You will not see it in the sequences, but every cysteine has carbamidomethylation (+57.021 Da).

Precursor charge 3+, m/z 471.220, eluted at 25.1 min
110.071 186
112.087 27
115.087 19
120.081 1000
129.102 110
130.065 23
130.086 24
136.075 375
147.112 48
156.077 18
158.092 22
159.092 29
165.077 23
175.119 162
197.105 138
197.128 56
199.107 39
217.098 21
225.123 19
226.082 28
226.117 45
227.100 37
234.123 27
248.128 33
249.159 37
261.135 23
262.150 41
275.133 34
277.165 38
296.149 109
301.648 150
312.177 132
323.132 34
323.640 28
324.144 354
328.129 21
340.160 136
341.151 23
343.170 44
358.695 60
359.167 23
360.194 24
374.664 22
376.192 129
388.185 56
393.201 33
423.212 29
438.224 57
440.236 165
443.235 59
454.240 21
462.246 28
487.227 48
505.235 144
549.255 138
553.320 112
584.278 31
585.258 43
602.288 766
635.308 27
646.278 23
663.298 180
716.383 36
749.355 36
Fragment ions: 175.119 y1 +R | 262.150 y2 +S | 376.192 y3 +N | 505.235 y4 +E | 602.288 y5 +P | 301.648 y5++ | 749.355 y6 +F | 324.144 b2 +HW | 549.255 b4 +PQ | 275.133 b4++ | 663.298 b5 +N | 158.092 y1-NH3 | 359.167 y3-NH3 | 487.227 y4-H2O | 584.278 y5-H2O | 585.258 y5-NH3 | 323.640 b5-NH3++ | 296.149 a2 | 393.201 a3 | 199.107 internal PE-CO | 226.117 internal PQ | 227.100 internal PE | 340.160 internal PQN | 110.071 H immonium | 112.087 R-NH3 immonium | 120.081 F immonium | 159.092 W immonium
Possible peptides:
- HWPQNFPENSR - firm, 99%
PTMs: none
Formula: C63H86N20O18
Monoisotopic mass: 1410.6429 Da
Intensity explained: 66%
Bond coverage: 8 of 10
Residues the ladder does not order: H1-W2, P3-Q4

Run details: Sample organism: Homo sapiens. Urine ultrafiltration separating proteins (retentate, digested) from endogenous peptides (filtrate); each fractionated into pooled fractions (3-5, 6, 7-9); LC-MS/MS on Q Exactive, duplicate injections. These are HCD spectra.